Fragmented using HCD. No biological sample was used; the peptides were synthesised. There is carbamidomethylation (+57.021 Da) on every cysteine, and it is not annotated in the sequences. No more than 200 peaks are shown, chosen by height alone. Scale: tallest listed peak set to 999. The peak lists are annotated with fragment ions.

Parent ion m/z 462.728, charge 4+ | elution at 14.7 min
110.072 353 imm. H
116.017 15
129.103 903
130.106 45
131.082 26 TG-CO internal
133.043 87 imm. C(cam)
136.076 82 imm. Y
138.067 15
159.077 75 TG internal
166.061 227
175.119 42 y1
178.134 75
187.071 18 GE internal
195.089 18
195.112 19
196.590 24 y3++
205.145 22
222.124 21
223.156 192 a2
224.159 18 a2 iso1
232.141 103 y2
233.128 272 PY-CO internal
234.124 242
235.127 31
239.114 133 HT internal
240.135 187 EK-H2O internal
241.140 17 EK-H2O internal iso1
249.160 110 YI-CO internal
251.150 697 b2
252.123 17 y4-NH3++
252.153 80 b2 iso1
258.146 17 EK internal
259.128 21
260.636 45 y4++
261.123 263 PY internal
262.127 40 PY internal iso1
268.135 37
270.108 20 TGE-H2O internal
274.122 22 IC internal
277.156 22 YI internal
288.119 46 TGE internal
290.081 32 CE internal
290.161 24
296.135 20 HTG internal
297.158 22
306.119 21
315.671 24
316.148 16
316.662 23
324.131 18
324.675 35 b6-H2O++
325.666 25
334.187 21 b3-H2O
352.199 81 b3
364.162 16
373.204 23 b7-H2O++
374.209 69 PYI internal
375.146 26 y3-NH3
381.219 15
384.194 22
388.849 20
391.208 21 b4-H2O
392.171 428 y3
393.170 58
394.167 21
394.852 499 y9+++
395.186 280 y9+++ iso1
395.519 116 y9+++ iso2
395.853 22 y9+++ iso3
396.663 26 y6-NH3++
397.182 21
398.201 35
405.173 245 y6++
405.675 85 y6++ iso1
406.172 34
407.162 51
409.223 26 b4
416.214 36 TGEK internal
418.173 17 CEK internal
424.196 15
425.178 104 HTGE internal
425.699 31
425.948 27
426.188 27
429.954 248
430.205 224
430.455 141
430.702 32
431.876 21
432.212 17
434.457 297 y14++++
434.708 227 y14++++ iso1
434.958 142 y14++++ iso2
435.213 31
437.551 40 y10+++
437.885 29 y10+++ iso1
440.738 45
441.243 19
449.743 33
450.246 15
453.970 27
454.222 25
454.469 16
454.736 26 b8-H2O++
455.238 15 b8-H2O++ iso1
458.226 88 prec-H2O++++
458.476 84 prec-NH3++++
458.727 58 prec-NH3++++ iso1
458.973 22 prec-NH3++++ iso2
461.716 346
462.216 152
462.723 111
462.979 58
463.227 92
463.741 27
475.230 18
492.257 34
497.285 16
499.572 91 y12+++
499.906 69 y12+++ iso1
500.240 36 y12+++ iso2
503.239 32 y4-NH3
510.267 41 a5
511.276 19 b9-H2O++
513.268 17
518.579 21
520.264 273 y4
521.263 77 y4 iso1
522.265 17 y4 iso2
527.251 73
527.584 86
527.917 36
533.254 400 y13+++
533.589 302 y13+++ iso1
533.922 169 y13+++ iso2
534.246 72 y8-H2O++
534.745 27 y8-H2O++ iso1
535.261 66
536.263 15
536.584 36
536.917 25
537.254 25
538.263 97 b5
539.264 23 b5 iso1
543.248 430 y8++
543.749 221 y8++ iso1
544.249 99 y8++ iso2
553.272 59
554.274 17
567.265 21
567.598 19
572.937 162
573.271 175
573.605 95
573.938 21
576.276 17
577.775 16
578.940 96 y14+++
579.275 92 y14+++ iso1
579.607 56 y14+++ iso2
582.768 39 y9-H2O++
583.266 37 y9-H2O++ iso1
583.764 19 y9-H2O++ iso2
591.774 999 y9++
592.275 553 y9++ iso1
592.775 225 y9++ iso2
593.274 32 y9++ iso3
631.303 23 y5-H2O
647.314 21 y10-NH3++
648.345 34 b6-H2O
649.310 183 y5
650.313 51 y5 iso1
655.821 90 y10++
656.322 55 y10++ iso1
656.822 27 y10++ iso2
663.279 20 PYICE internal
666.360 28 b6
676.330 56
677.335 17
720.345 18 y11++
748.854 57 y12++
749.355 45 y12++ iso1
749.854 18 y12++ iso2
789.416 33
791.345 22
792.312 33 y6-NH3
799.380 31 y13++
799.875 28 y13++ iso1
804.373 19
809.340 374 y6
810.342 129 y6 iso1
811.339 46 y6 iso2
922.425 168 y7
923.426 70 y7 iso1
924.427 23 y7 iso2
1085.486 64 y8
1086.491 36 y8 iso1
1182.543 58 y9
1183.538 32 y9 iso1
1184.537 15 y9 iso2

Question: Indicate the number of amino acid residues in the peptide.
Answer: 15 residues long.

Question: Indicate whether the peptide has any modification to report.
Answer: Modifications to report: none.

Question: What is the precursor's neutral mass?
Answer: 1846.883 Da, from (m/z − 1.00728) × 4.

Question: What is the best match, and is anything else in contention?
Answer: LHTGEKPYICEKCGR (near certain)